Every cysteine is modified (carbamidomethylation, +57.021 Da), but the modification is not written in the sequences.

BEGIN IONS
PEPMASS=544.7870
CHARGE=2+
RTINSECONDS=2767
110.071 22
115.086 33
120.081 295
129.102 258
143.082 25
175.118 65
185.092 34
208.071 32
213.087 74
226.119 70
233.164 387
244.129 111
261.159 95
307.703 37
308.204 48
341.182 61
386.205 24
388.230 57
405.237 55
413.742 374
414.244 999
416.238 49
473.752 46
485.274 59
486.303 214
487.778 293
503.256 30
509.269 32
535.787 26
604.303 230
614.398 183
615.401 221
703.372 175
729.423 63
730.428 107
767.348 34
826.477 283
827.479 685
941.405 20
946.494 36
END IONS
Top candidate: AADKVTDAAAR, 0.90
Mods: none | Formula: C44H77N15O17 | Calculated mass: 1087.5622 Da | Intensity explained: 15% | Cleavages seen: 8 of 10 | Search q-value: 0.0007 | Specificity: one end was not made by the enzyme
Annotation:
m/z 175.118: y1
m/z 388.230: y4
m/z 503.256: y5
m/z 604.303: y6
m/z 703.372: y7
m/z 416.238: y8 2+
m/z 946.494: y9
m/z 473.752: y9 2+
m/z 509.269: y10 2+
m/z 143.082: b2
m/z 386.205: b4
m/z 485.274: b5
m/z 115.086: a2
m/z 535.787: p-H2O 2+

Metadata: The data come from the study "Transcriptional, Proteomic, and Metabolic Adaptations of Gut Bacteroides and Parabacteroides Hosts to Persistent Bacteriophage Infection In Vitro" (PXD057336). Digest: trypsin. Spectra from Orbitrap Exploris 480, fragmentation method HCD.